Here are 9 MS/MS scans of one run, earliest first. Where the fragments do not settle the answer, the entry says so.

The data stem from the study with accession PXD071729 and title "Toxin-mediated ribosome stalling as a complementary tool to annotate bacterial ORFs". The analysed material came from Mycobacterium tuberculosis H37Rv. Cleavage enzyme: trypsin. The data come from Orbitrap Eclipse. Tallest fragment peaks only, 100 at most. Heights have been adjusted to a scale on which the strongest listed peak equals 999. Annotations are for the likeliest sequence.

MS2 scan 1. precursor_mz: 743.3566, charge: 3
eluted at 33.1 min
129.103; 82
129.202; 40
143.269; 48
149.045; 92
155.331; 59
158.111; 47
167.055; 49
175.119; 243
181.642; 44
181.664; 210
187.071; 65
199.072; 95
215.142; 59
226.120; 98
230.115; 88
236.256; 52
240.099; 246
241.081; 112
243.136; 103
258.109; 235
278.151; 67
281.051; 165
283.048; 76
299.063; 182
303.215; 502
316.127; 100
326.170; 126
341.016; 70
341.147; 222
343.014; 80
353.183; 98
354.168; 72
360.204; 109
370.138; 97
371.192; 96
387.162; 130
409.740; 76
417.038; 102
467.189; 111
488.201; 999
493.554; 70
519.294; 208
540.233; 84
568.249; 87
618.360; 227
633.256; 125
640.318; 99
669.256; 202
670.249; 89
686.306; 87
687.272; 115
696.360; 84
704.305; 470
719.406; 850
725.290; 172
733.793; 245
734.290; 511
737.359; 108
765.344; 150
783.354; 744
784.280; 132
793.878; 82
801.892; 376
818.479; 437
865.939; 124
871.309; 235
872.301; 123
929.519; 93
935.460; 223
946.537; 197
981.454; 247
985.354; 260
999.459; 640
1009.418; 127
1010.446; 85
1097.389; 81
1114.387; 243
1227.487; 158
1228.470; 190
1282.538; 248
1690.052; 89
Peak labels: 175.119 is y1+ | 303.215 is y2+ | 519.294 is y4+ | 618.360 is y5+ | 719.406 is y6+ | 360.204 is y6++ | 818.479 is y7+ | 409.740 is y7++ | 946.537 is y8+ | 801.892 is y15++ | 865.939 is y16++ | 199.072 is b2+ | 370.138 is b4+ | 1009.418 is b10+ | 1282.538 is b13+ | 929.519 is y8-NH3+ | 540.233 is b11-NH3++ | 568.249 is b12-H2O++ | 633.256 is b13-NH3++ | 737.359 is precursor-H2O+++ | 316.127 is internal GNSG
First choice: T(-18.01)DGNQKPDGNSGEQVTVTDKR
Match confidence: moderate
Close rivals: TD(-18.01)GNQKPDGNSGEQVTVTDKR (very weak)
Same sequence; the site is what is uncertain.
Precursor neutral mass: 2227.048 Da

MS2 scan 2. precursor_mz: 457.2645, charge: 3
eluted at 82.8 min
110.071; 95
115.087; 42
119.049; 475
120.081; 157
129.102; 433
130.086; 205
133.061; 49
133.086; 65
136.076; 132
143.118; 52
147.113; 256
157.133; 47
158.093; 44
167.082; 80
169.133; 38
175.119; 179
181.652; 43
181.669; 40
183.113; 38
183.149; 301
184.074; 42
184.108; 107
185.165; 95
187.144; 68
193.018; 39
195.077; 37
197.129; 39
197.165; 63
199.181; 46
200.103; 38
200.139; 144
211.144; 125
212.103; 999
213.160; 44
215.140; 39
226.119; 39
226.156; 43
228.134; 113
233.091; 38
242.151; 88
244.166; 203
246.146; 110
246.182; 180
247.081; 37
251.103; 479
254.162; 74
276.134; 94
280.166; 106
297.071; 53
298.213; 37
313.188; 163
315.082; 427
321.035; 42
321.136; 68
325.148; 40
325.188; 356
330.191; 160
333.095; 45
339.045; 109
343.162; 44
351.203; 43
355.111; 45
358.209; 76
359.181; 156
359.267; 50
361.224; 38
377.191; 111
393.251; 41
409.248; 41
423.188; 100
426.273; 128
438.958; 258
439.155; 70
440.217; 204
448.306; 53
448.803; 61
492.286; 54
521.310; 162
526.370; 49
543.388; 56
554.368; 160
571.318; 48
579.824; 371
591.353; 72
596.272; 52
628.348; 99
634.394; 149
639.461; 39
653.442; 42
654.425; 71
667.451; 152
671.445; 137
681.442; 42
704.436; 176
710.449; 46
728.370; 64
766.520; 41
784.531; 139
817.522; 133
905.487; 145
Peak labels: 175.119 is y1+ | 596.272 is y5+ | 905.487 is y8+ | 579.824 is y10++ | 628.348 is y11++ | 211.144 is b2+ | 158.093 is y1-NH3+ | 571.318 is y10-NH3++ | 183.149 is a2+ | 136.076 is Y immonium
First choice: LPPRPLVSGNYR with an M+1 precursor
Match confidence: weak
Precursor neutral mass: 1368.772 Da (M+1 peak)

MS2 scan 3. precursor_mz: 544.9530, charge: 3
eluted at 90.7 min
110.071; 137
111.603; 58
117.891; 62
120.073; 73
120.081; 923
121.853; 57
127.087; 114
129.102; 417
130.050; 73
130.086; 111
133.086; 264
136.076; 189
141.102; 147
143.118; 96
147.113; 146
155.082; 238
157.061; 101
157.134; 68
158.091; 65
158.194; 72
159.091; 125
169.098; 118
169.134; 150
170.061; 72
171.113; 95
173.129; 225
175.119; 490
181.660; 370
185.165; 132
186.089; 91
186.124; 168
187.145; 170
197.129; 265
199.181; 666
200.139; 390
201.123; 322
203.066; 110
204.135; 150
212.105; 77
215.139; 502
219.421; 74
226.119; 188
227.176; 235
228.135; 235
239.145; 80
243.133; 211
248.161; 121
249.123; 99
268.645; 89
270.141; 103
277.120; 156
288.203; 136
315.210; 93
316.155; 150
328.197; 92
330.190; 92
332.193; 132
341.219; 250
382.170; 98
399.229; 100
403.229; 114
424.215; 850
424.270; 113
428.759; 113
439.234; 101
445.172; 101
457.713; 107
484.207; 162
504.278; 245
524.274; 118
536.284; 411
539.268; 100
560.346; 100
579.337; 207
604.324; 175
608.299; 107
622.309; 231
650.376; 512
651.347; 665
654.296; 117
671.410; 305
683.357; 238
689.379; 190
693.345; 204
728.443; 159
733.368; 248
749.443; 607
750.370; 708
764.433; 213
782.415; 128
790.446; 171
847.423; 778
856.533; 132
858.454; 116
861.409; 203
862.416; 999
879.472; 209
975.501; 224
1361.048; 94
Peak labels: 175.119 is y1+ | 439.234 is y3+ | 536.284 is y4+ | 268.645 is y4++ | 683.357 is y5+ | 782.415 is y6+ | 879.472 is y7+ | 171.113 is b2+ | 158.091 is y1-NH3+ | 143.118 is a2+ | 120.081 is F immonium | 136.076 is Y immonium
First choice: VAPAAEDVPVFPTYR with an M+1 precursor
Match confidence: strong
Monoisotopic mass: 1630.8355 Da | Matched intensity: 14% | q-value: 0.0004 | Precursor neutral mass: 1631.837 Da (M+1 peak)

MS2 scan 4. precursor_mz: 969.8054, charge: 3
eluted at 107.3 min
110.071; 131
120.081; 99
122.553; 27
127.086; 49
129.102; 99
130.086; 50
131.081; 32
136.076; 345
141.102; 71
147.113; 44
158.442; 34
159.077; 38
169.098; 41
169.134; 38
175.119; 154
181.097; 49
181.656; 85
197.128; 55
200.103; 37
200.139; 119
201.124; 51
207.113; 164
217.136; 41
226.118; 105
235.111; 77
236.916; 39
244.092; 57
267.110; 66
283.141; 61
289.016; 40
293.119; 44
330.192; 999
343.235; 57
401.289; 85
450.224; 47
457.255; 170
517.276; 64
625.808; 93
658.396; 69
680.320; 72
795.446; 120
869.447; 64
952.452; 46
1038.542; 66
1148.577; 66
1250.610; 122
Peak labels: 175.119 is y1+ | 401.289 is y3+ | 658.396 is y6+ | 795.446 is y7+ | 1038.542 is y9+ | 1250.610 is y11+ | 625.808 is y11++ | 235.111 is b2+ | 207.113 is a2+ | 244.092 is internal AGD | 110.071 is H immonium | 136.076 is Y immonium
First choice: YASAGDLALAAHEALSDPDQDHAADILR with an M+1 precursor
Match confidence: strong
Monoisotopic mass: 2905.3842 Da | Matched intensity: 33% | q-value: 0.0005 | Precursor neutral mass: 2906.394 Da (M+1 peak)

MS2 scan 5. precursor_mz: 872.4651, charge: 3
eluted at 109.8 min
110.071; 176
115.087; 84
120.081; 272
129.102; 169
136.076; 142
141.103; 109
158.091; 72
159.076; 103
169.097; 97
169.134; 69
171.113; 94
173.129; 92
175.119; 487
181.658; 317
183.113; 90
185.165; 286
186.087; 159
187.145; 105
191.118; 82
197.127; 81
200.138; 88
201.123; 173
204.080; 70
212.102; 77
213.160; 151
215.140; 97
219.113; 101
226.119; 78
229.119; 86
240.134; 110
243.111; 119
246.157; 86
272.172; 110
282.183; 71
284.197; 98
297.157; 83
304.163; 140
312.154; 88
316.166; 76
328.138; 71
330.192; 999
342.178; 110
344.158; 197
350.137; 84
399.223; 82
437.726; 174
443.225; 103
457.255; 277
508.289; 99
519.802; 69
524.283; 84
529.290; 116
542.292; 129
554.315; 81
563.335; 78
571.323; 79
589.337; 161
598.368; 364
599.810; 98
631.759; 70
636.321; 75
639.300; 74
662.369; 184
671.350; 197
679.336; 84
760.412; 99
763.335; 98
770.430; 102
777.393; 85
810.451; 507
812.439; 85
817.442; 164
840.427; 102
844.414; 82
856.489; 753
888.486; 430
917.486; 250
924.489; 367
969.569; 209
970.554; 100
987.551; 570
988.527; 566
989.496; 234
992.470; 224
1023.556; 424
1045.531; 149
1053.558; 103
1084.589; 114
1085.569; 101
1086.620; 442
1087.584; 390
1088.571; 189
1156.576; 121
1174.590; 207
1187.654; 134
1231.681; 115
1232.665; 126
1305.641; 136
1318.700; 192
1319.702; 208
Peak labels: 175.119 is y1+ | 246.157 is y2+ | 589.337 is y5+ | 856.489 is y8+ | 969.569 is y9+ | 1084.589 is y10+ | 1231.681 is y11+ | 1318.700 is y12+ | 213.160 is b2+ | 284.197 is b3+ | 563.335 is b6+ | 399.223 is b8++ | 519.802 is b10++ | 599.810 is b11++ | 158.091 is y1-NH3+ | 571.323 is y5-H2O+ | 844.414 is y15-H2O++ | 185.165 is a2+ | 282.183 is internal LPA | 350.137 is internal SFD | 110.071 is H immonium | 120.081 is F immonium | 1319.702 is y12+ 13C
First choice: IVAAAHPHLQC(+57.02)VSFDLPAVTEIAR
Match confidence: very strong
Monoisotopic mass: 2614.3690 Da | Matched intensity: 23% | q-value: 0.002 | Precursor neutral mass: 2614.373 Da

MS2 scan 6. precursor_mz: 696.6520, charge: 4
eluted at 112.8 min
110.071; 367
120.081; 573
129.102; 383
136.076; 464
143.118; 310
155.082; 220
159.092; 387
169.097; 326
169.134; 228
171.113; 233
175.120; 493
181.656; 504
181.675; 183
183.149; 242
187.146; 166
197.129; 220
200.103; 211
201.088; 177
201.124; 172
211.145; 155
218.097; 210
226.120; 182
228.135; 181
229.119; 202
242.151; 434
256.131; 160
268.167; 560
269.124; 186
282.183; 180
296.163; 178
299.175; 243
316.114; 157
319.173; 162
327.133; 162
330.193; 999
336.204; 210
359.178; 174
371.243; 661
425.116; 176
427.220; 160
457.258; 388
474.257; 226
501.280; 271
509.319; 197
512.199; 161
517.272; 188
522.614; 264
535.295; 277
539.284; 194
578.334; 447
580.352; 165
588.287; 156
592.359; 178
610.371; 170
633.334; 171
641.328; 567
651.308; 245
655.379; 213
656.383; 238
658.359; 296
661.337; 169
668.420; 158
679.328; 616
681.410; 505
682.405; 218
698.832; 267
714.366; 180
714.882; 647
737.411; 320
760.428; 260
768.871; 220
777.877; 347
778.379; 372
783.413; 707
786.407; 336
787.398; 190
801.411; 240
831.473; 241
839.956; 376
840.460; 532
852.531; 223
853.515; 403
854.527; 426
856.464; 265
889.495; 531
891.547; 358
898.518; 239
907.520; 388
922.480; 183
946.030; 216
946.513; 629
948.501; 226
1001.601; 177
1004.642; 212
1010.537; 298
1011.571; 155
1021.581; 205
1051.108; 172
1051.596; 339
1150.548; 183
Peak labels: 175.120 is y1+ | 319.173 is y3+ | 658.359 is y6+ | 578.334 is y10++ | 714.882 is y13++ | 783.413 is y14++ | 522.614 is y14+++ | 839.956 is y15++ | 889.495 is y16++ | 946.030 is y17++ | 1051.108 is y19++ | 509.319 is b5+ | 610.371 is b6+ | 681.410 is b7+ | 891.547 is b9+ | 1004.642 is b10+ | 641.328 is y6-NH3+ | 592.359 is b6-H2O+ | 668.420 is b13-H2O++ | 282.183 is internal PAL | 110.071 is H immonium | 840.460 is y15++ 13C
First choice: RAPALTAPLLVLHGTDDRLIPIEGSR with an M+2 precursor
Match confidence: strong
Monoisotopic mass: 2780.5661 Da | Matched intensity: 26% | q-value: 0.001 | Precursor neutral mass: 2782.579 Da (M+2 peak)

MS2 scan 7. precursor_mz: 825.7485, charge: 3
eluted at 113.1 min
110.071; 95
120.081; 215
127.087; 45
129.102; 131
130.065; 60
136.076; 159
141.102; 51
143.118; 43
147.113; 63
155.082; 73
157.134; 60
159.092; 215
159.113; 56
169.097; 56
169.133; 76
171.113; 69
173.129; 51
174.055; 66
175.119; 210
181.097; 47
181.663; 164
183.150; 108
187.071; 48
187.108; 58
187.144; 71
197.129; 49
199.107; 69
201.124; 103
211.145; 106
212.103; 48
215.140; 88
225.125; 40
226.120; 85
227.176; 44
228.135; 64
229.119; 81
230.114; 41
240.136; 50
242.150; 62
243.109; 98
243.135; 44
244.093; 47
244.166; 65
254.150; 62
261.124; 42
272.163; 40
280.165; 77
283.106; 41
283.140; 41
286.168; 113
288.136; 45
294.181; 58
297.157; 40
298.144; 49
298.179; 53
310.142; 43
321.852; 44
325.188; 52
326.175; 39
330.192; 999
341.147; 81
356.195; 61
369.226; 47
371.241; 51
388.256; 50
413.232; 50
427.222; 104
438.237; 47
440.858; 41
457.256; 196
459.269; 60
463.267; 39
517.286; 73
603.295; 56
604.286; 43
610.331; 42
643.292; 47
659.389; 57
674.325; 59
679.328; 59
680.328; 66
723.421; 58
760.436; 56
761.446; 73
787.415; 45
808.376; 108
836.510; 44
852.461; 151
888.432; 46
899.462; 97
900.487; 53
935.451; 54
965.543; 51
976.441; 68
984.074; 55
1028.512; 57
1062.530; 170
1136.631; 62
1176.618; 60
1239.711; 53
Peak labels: 175.119 is y1+ | 369.226 is y3+ | 603.295 is y5+ | 674.325 is y6+ | 787.415 is y7+ | 215.140 is b2+ | 272.163 is b3+ | 610.331 is y6-CH4SO+ | 723.421 is y7-CH4SO+ | 197.129 is b2-H2O+ | 254.150 is b3-H2O+ | 187.144 is a2+ | 244.166 is a3+ | 120.081 is F immonium
First choice: TLGLFAADDNGELEQLLASM(+15.99)PPR with an M+1 precursor
Match confidence: strong
Monoisotopic mass: 2473.2159 Da | Matched intensity: 14% | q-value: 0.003 | Precursor neutral mass: 2474.224 Da (M+1 peak)
Another precursor seems to contribute: GGGAIVNQSSTAAWLYSNFYGLAK/3 at m/z 825.75, with 147.113 is y1+ | 243.109 is b4+ | 356.195 is b5+ | 388.256 is y4+ | 899.462 is y8+ | 1062.530 is y9+

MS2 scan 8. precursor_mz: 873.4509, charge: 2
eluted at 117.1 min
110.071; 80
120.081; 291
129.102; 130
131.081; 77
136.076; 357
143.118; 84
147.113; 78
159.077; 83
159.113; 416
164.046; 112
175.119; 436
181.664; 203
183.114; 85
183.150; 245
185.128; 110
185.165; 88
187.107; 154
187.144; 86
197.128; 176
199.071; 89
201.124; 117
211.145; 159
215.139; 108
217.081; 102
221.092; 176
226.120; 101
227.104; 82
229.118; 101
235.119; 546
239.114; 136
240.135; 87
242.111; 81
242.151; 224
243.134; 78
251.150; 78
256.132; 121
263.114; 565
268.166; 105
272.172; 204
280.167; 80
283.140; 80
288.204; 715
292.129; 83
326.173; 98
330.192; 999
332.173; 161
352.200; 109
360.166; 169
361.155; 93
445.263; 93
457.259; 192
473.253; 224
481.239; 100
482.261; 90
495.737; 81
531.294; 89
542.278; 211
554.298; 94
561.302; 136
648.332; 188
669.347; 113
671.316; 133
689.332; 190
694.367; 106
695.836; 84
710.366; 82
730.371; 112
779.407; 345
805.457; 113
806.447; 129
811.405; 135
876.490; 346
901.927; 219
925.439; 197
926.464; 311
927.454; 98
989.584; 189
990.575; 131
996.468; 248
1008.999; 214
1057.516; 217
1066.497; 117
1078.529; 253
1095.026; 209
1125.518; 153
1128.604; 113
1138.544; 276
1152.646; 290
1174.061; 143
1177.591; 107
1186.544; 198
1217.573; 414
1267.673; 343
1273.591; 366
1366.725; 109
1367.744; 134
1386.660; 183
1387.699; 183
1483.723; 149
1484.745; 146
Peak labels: 175.119 is y1+ | 805.457 is y7+ | 876.490 is y8+ | 989.584 is y9+ | 1152.646 is y10+ | 1267.673 is y11+ | 1366.725 is y12+ | 221.092 is b2+ | 292.129 is b3+ | 361.155 is b4-H2O+ | 120.081 is F immonium | 136.076 is Y immonium
First choice: YGASVDYLAELAVFAR with an M+1 precursor
Match confidence: very strong
Monoisotopic mass: 1743.8832 Da | Matched intensity: 15% | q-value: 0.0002 | Precursor neutral mass: 1744.887 Da (M+1 peak)

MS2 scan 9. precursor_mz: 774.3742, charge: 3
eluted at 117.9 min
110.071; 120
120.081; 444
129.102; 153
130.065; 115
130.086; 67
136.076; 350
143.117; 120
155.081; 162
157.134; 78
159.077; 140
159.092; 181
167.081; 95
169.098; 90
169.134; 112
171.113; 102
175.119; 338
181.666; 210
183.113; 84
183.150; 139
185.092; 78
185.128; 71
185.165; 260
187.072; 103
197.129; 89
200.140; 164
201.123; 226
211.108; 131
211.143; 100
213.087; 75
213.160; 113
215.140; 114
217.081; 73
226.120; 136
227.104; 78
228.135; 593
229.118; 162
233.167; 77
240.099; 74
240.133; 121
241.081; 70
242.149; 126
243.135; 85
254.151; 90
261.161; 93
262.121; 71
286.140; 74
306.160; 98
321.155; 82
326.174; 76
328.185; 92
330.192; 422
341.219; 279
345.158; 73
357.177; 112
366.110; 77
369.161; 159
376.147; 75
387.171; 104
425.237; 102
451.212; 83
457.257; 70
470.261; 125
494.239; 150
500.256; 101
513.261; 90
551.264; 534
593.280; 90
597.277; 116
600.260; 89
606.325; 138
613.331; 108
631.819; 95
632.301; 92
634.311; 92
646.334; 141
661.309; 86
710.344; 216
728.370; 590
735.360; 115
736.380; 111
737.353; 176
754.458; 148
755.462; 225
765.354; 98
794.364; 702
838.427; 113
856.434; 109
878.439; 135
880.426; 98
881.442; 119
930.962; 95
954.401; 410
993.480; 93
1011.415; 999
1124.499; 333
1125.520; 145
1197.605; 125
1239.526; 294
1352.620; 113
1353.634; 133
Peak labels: none made
First choice: none found
Precursor neutral mass: 2320.101 Da